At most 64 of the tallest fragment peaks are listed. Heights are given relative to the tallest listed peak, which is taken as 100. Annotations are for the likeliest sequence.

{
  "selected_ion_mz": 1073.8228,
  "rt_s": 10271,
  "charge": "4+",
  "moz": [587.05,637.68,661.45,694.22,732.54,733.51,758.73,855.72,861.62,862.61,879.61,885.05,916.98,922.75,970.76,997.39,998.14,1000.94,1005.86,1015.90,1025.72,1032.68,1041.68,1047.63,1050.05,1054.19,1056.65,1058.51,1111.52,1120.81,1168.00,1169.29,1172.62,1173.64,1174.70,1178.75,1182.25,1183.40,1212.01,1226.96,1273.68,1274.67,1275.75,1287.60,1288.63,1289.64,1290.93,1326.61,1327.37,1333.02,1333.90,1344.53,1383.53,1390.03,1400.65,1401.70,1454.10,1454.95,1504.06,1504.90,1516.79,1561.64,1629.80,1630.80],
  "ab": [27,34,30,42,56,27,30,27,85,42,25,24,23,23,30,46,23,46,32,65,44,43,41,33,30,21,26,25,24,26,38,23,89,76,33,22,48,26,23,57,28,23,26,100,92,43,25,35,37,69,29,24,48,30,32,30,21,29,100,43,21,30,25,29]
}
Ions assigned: y6 661.45, y11 1172.62, y11++ 587.05, y12 1287.60, y13 1400.65, y27++ 1454.10, b5 861.62, b8 1273.68, b11 1629.80, b20++ 1290.93, b21++ 1326.61, y10-NH3 1058.51, b18-H2O++ 1168.00, y7 or b4 732.54, b5 13C 862.61, y11 13C 1173.64, b8 13C 1274.67, y12 13C 1288.63, y13 13C 1401.70, b11 13C 1630.80
Peptide call: (+304.21)-ILSNEPWELENPVLAQTLVEALQLDPETLANETAAR (90%)
Chemical formula: C184[13C]7H308N46[15N]2O63 | Calculated monoisotopic mass: 4291.2548 Da | Error: +1.7 ppm | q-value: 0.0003 | Protein: Melanoma-associated antigen D4 (MAGED4, Q96JG8) | Precursor neutral mass: 4291.262 Da | Stretches of unproven order: I1-E5, P6-E8, E10-N11, P12-E20, L22-Q23, P26-A30, N31-R36

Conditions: The biological source of the sample is Homo sapiens. The protein sample was treated with trypsin for digestion. Acquisition details: instrument Orbitrap Fusion Lumos, fragmentation CID. Fragments were measured at unit resolution, so match them within 0.5 m/z.